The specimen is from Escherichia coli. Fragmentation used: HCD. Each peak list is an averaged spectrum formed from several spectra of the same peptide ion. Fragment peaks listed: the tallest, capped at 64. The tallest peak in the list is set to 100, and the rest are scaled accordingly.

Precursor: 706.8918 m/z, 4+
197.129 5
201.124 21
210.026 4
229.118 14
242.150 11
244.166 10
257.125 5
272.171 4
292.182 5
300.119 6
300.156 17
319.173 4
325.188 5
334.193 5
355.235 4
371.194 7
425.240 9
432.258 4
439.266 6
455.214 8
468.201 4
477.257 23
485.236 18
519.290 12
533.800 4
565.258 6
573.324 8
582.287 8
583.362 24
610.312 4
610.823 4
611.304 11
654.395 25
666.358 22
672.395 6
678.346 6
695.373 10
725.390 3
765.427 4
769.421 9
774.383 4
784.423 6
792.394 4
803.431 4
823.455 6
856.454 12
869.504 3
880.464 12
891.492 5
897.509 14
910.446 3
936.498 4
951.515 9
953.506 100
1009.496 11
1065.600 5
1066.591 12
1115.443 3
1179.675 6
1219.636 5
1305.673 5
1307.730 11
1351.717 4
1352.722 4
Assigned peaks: 272.17 [y2]; 583.36 [y5]; 292.18 [y5++]; 654.40 [y6]; 769.42 [y7]; 856.45 [y8]; 953.51 [y9]; 477.26 [y9++]; 1066.59 [y10]; 533.80 [y10++]; 1179.68 [y11]; 1307.73 [y13]; 1065.60 [y21++]; 229.12 [b2]; 300.16 [b3]; 371.19 [b4]; 485.24 [b5]; 582.29 [b6]; 695.37 [b7]; 891.49 [b9]; 1305.67 [b13]; 565.26 [b6-NH3]; 678.35 [b7-NH3]; 201.12 [a2]; 197.13 [internal-PV]; 242.15 [internal-GAL]; 257.13 [internal-AAN]; 300.12 [internal-PSD]; 325.19 [internal-NPI]; 355.24 [internal-GALL]; 425.24 [internal-PVLD]; 611.30 [internal-PVLDGE]
Assignment: DLAANPIPVLDGELVGALLPSDAPLTPR, very high, 99%
Formula: C127H210N32O40
Share of listed intensity explained: 66%
Order taken from the database: D1-L2, P8-V9, L10-E13, L14-V15, G16-A17, P24-T26, P27-R28